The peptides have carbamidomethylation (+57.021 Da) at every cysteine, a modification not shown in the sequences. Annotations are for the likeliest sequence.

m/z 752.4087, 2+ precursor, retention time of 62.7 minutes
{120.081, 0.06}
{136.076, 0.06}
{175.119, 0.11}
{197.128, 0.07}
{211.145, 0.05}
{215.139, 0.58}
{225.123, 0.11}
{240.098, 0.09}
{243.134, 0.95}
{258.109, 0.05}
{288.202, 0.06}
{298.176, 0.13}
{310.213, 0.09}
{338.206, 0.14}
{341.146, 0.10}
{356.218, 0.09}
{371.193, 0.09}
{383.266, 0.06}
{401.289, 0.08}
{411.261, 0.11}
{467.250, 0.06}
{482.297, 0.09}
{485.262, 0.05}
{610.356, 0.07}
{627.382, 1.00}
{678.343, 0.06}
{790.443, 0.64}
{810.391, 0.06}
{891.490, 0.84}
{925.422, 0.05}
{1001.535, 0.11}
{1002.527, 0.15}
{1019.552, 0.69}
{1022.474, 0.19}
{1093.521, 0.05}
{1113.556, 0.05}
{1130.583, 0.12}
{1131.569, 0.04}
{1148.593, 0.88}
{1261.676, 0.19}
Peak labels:
136.08,imm. Y
175.12,y1
215.14,a2
225.12,b2-18
240.10,int(EQ-18)
243.13,b2
258.11,int(EQ)
288.20,y2
338.21,b3-18
356.22,b3
371.19,int(IEQ)
401.29,y3
467.25,b4-18
485.26,b4
610.36,y5-17
627.38,y5
790.44,y6
891.49,y7
1001.54,y8-18
1002.53,y8-17
1019.55,y8
1130.58,y9-18
1131.57,y9-17
1148.59,y9
1261.68,y10
Likeliest peptide: ELIEQTYPEILR [0.99]
Modified residues: none
Molecular formula: C68H110N16O22
Calculated monoisotopic mass: 1502.7981 Da
Precursor mass error: +3.2 ppm
From protein: RNA helicase (SMACR_02354, A0A8S8ZYB8)
Species: Sordaria macrospora
Observed mass: 1502.803 Da
Order not fixed by the main ion series: E1-L2, P8-E9

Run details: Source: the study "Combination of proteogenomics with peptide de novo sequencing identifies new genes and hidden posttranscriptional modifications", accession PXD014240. Taxonomy: Sordaria macrospora. Sample conditions: strain: R19027 (wild type); genotype: wild type; genome: PRJNA391581; material: mycelium; time: 7 days; medium: BMM liquid medium; method: trypsin digestion, pH 8. Proteins were digested with trypsin.